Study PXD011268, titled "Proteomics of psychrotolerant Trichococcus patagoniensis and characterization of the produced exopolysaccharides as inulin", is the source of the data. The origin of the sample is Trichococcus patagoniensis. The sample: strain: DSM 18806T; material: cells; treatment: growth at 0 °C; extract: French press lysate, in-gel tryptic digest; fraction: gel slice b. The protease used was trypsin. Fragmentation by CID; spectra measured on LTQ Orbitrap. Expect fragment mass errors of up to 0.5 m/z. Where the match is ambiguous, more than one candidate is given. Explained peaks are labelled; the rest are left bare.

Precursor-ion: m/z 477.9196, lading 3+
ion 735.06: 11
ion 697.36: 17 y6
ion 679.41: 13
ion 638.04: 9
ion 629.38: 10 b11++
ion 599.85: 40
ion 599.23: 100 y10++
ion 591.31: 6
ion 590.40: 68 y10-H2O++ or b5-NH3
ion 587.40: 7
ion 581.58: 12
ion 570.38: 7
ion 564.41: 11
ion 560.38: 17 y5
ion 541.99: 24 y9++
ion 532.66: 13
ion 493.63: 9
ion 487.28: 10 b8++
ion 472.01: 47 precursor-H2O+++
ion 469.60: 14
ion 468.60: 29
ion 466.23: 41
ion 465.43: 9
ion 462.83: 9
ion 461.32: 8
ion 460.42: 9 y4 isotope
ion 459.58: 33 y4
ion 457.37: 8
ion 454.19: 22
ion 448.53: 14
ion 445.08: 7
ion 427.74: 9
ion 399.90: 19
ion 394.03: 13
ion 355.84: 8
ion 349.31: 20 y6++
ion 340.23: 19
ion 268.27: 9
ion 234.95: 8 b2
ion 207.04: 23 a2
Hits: {"AYDEKKHTGNIR": "confident"}
PTMs: none
Precursor mass error: +7.2 ppm
Share of listed intensity explained: 51%
Bond coverage: 6 of 11
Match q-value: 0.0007
Protein match: 23S rRNA m(5)U-1939 methyltransferase (C8U37_10689, A0A2T5IMB5)
Order taken from the database: A1-Y2, E4-K6, G9-I11